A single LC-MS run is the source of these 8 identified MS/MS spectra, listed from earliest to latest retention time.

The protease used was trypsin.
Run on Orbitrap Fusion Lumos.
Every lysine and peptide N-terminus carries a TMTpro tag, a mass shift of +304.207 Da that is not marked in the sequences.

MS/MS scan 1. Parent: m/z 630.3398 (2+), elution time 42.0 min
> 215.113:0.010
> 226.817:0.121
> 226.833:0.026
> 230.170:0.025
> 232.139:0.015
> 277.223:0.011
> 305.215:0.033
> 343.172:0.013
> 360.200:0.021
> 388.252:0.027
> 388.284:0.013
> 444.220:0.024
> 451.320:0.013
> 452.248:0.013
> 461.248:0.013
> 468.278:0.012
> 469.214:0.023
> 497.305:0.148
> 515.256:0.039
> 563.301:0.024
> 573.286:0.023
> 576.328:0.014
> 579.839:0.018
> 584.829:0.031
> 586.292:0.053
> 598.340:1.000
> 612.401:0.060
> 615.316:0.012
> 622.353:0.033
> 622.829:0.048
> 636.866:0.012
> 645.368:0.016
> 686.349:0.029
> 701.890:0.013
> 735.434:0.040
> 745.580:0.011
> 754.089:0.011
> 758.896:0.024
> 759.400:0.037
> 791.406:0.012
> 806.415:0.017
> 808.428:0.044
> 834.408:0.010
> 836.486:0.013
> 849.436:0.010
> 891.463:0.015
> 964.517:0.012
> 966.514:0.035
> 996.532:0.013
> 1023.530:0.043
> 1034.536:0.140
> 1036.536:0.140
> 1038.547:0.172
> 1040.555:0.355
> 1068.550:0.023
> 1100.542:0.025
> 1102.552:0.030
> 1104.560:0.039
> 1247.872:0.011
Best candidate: M[Oxidation]YALTQGR (90%)
Intensity explained: 42%; Measured neutral mass: 1258.665 Da; Order taken from the database: G7-R8
Peaks accounted for:
| m/z | ion |
|---|---|
| 598.340 | parent-CH4SO++ |
| 808.428 | y7 |
| 735.434 | b4-CH4SO |
| 305.215 | whole tag |
| 622.353 | b3-CH4SO |
| 686.349 | b3 |
| 444.220 | y4-NH3 |
| 1068.550 | b7-NH3 |
| 360.200 | y3 |
| 645.368 | y6 |
| 232.139 | y2 |
| 343.172 | y3-NH3 |
| 461.248 | y4 |
| 836.486 | b5-CH4SO |
| 452.248 | b1 |
| 615.316 | b2 |
| 791.406 | y7-NH3 |
| 215.113 | y2-NH3 |

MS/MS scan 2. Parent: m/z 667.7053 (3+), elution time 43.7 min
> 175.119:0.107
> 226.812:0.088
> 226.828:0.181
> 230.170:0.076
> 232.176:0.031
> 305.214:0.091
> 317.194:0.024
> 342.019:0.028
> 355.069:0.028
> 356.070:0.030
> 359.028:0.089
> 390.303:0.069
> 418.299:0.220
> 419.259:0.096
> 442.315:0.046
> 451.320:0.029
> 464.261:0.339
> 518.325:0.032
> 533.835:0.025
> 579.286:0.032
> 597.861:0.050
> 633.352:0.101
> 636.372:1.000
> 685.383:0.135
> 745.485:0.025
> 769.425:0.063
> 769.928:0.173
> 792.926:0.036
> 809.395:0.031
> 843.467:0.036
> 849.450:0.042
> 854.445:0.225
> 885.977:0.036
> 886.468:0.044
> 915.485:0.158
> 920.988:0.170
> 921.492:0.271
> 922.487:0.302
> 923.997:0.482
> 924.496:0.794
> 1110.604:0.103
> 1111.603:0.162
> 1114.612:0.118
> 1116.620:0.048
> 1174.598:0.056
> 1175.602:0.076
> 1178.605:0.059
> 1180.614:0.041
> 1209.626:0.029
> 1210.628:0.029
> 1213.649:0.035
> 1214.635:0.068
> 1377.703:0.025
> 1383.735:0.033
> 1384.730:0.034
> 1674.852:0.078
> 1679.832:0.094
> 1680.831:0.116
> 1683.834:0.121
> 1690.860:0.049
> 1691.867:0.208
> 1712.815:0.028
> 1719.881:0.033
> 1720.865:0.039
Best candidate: NVDKQTQDFAAR (90%)
Intensity explained: 12%; Measured neutral mass: 2000.094 Da; Order taken from the database: K4-Q7
Peaks accounted for:
| m/z | ion |
|---|---|
| 464.261 | y4 |
| 175.119 | y1 |
| 633.352 | b3 |
| 419.259 | b1 |
| 305.214 | whole tag |
| 769.425 | b8++ |
| 518.325 | b2 |
| 579.286 | y5 |
| 317.194 | y3 |

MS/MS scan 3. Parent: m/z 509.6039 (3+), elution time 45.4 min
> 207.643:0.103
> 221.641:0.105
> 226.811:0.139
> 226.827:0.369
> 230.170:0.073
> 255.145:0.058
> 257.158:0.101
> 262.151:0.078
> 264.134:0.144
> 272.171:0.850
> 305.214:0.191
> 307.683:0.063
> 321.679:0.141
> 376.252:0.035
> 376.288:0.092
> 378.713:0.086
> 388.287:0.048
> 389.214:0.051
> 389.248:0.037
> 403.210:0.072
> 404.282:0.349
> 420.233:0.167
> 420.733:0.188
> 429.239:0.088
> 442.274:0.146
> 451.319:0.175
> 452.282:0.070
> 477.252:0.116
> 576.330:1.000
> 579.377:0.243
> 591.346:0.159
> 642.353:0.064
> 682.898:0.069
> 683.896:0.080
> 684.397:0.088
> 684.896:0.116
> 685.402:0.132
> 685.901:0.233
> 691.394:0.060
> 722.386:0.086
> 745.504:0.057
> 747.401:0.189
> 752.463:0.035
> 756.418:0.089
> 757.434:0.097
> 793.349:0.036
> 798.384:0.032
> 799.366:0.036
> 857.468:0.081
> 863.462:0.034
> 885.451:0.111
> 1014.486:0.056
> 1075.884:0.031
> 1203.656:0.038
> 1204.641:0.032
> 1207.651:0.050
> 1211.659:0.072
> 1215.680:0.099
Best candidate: HAEYMTTLTR (90%)
Intensity explained: 17%; Measured neutral mass: 1525.790 Da; Order taken from the database: L8-R10
Peaks accounted for:
| m/z | ion |
|---|---|
| 305.214 | whole tag |
| 591.346 | y5 |
| 442.274 | b1 |
| 321.679 | b3++ |
| 885.451 | y7 |
| 221.641 | b1++ |
| 257.158 | b2++ |
| 722.386 | y6 |
| 403.210 | b4++ |
| 642.353 | b3 |
| 1014.486 | y8 |
| 389.248 | y3 |

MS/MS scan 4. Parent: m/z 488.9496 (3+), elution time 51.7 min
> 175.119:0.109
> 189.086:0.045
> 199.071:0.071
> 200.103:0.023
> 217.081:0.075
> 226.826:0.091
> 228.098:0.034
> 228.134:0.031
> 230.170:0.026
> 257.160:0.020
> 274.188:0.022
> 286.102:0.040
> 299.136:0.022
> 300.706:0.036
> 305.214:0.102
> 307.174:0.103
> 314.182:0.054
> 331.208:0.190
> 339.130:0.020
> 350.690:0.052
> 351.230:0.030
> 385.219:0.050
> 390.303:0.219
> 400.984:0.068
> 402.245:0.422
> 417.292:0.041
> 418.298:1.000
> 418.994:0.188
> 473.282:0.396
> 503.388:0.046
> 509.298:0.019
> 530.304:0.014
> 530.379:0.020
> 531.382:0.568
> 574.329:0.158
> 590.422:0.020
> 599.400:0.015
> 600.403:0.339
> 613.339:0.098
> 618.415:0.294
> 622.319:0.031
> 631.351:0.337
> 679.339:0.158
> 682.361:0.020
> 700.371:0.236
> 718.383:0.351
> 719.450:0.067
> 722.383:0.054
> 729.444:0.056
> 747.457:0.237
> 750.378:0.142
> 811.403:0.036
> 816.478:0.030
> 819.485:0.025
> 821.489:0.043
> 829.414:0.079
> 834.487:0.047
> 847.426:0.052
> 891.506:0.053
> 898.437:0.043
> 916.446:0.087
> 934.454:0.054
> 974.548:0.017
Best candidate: IISESGTAAGVR (99%)
Intensity explained: 83%; Measured neutral mass: 1463.827 Da; Order taken from the database: none
Peaks accounted for:
| m/z | ion |
|---|---|
| 418.298 | b1 |
| 531.382 | b2 |
| 402.245 | y4 |
| 473.282 | y5 |
| 718.383 | y8 |
| 600.403 | b3-H2O |
| 631.351 | y7 |
| 618.415 | b3 |
| 747.457 | b4 |
| 700.371 | y8-H2O |
| 390.303 | a1 |
| 331.208 | y3 |
| 574.329 | y6 |
| 175.119 | y1 |
| 307.174 | y7-H2O++ |
| 305.214 | whole tag |
| 613.339 | y7-H2O |
| 916.446 | y10-H2O |
| 829.414 | y9-H2O |
| 217.081 | int. SE |
| 199.071 | int. SE-H2O |
| 729.444 | b4-H2O |
| 934.454 | y10 |
| 314.182 | y3-NH3 |
| 891.506 | b6 |
| 350.690 | y8-H2O++ |
| 847.426 | y9 |
| 385.219 | y4-NH3 |
| 834.487 | b5 |
| 503.388 | a2 |
| 189.086 | int. SE-CO |
| 228.134 | int. AGV |
| 816.478 | b5-H2O |
| 200.103 | int. AAG |
| 274.188 | y2 |
| 257.160 | y2-NH3 |
| 590.422 | a3 |
| 974.548 | b7-H2O |

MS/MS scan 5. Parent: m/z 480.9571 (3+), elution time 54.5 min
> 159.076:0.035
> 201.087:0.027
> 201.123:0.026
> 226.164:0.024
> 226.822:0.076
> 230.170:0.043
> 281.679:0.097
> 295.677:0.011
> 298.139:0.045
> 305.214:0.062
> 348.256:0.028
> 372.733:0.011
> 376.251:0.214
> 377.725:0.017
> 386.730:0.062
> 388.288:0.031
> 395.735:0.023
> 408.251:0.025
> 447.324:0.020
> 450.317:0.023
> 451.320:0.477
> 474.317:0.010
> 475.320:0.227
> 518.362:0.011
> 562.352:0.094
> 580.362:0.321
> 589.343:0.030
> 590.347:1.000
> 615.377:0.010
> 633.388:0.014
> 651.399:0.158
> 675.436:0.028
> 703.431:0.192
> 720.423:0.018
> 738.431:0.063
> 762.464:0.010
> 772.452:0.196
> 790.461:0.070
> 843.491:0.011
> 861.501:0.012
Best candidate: AVDLSAEK (99%)
Intensity explained: 89%; Measured neutral mass: 1439.849 Da; Order taken from the database: none
Peaks accounted for:
| m/z | ion |
|---|---|
| 590.347 | b3 |
| 451.320 | y1 |
| 580.362 | y2 |
| 475.320 | b2 |
| 376.251 | b1 |
| 772.452 | b5-H2O |
| 703.431 | b4 |
| 651.399 | y3 |
| 281.679 | y2-H2O++ |
| 562.352 | a3 |
| 790.461 | b5 |
| 738.431 | y4 |
| 305.214 | whole tag |
| 159.076 | int. SA |
| 675.436 | a4 |
| 348.256 | a1 |
| 201.087 | int. AE |
| 201.123 | int. LS |
| 226.164 | y1++ |
| 447.324 | a2 |
| 720.423 | y4-H2O |
| 633.388 | y3-H2O |
| 861.501 | b6 |
| 843.491 | b6-H2O |
| 762.464 | a5 |

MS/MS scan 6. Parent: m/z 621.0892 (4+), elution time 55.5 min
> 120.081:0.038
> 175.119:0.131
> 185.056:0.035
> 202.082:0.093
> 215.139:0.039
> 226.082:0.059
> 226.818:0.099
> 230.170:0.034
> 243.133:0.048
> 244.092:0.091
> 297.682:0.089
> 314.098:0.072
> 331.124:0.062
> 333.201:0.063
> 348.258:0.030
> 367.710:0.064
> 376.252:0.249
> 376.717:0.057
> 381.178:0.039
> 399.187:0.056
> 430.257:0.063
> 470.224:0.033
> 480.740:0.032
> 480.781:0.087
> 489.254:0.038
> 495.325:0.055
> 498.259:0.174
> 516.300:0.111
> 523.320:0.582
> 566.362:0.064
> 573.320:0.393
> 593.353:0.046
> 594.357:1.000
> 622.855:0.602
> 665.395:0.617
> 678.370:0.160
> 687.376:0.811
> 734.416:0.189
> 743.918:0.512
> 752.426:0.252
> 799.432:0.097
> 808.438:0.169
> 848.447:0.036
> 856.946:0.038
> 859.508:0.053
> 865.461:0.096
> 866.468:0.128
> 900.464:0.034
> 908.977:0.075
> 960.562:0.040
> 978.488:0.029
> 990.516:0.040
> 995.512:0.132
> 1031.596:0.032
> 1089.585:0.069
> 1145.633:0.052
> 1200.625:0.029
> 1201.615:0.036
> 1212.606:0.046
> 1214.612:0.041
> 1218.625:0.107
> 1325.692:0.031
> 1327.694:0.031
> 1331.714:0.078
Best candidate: AFAASNELEVNATHKDR (99%)
Intensity explained: 83%; Measured neutral mass: 2480.328 Da; Order taken from the database: H14-D16
Peaks accounted for:
| m/z | ion |
|---|---|
| 594.357 | b3 |
| 687.376 | y9++ |
| 665.395 | b4 |
| 622.855 | y8++ |
| 523.320 | b2 |
| 743.918 | y10++ |
| 573.320 | y7++ |
| 752.426 | b5 |
| 376.252 | b1 |
| 734.416 | b5-H2O |
| 808.438 | y11++ |
| 678.370 | y9-H2O++ |
| 995.512 | b7 |
| 175.119 | y1 |
| 866.468 | b6 |
| 516.300 | y6++ |
| 799.432 | y11-H2O++ |
| 865.461 | y12++ |
| 202.082 | int. SN |
| 244.092 | int. NE |
| 480.781 | y5++ |
| 908.977 | y13++ |
| 566.362 | a3 |
| 430.257 | y4++ |
| 331.124 | int. SNE |
| 226.082 | int. NE-H2O |
| 495.325 | a2 |
| 859.508 | y4 |
| 1145.633 | y7 |
| 243.133 | int. EL |
| 960.562 | y5 |
| 215.139 | int. EL-CO |
| 856.946 | y12-NH3++ |
| 120.081 | immonium F |
| 900.464 | y13-NH3++ |
| 1031.596 | y6 |
| 348.258 | a1 |
| 978.488 | b7-NH3 |

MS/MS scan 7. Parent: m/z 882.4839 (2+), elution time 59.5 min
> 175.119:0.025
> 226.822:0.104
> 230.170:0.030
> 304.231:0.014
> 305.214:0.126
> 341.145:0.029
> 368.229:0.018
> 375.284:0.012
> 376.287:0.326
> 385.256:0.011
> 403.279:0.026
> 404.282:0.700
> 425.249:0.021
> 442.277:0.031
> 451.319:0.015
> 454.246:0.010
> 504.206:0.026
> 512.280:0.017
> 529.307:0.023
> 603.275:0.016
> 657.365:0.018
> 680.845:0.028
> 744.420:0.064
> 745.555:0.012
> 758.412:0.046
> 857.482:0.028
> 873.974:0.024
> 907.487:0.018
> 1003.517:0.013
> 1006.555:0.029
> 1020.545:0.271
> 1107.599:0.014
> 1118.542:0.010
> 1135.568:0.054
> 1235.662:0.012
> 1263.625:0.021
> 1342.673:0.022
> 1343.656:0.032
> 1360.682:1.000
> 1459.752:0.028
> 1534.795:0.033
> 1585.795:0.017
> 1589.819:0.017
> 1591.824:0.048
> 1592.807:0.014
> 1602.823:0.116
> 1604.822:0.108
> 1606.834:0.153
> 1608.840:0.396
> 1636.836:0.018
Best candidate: VPQDYVTQSGPLR (99%)
Intensity explained: 72%; Measured neutral mass: 1762.953 Da; Order taken from the database: P11-L12
Peaks accounted for:
| m/z | ion |
|---|---|
| 1360.682 | y12 |
| 404.282 | b1 |
| 376.287 | a1 |
| 1020.545 | y9 |
| 305.214 | whole tag |
| 744.420 | b4 |
| 1135.568 | y10 |
| 758.412 | y7 |
| 1343.656 | y12-NH3 |
| 442.277 | y4 |
| 341.145 | int. PQD |
| 1006.555 | b6 |
| 680.845 | y12++ |
| 857.482 | y8 |
| 504.206 | int. PQDY |
| 175.119 | y1 |
| 873.974 | parent-NH3++ |
| 529.307 | y5 |
| 1342.673 | y12-H2O |
| 1263.625 | y11 |
| 425.249 | y4-NH3 |
| 657.365 | y6 |
| 368.229 | y3-NH3 |
| 907.487 | b5 |
| 512.280 | y5-NH3 |
| 603.275 | int. PQDYV |
| 1107.599 | b7 |
| 1003.517 | y9-NH3 |
| 1235.662 | b8 |
| 385.256 | y3 |
| 1118.542 | y10-NH3 |

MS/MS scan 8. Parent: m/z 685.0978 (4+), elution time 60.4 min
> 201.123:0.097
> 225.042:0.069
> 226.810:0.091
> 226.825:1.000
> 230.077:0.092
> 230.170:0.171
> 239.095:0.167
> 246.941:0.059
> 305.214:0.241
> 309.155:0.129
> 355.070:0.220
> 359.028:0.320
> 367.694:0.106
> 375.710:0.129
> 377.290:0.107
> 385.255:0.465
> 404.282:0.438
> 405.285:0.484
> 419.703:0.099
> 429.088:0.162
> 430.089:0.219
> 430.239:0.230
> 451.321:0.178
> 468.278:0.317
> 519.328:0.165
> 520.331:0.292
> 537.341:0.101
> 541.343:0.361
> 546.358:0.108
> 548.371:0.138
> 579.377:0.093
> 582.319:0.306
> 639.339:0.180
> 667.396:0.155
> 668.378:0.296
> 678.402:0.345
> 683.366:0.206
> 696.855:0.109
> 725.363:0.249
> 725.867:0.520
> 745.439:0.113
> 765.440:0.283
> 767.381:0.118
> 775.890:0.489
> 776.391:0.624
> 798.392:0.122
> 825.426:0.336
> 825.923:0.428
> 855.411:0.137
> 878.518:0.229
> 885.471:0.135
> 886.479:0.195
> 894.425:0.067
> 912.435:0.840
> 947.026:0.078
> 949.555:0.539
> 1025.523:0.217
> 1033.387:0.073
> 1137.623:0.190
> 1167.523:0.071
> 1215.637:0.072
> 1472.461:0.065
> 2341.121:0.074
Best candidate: YNTNGGIVTGDGM[Oxidation]GMALSHGVPLR (85%)
Intensity explained: 25%; Measured neutral mass: 2736.362 Da; Order taken from the database: N4-M13, G14-M15, G20-V21, P22-R24
Peaks accounted for:
| m/z | ion |
|---|---|
| 949.555 | y9 |
| 385.255 | y3 |
| 541.343 | y5 |
| 678.402 | y6 |
| 468.278 | b1 |
| 582.319 | b2 |
| 765.440 | y7 |
| 305.214 | whole tag |
| 878.518 | y8 |
| 683.366 | b3 |
| 1137.623 | y11 |
| 230.077 | int. GDG |
| 894.425 | b6-NH3 |